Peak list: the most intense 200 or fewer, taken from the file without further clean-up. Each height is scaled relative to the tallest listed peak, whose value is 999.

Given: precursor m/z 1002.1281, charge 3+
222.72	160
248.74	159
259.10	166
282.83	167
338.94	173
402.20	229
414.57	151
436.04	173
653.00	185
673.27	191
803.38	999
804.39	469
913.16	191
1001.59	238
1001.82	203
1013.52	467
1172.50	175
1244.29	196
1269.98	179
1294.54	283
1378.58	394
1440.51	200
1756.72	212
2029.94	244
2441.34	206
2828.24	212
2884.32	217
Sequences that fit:
#1 SGENEVFSGREGEPSSPGTSPLPPSSNSSK 0.60
#2 other 0.40
Precursor neutral mass: 3003.362 Da
Matched peaks: 402.20 -> y8 2+ | 803.38 -> y8 | 804.39 -> y8 13C | 1013.52 -> y10 | 1378.58 -> b13

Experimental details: The sample was sourced from Sparus aurata. Proteolytic enzyme: trypsin. Acquired on Q Exactive.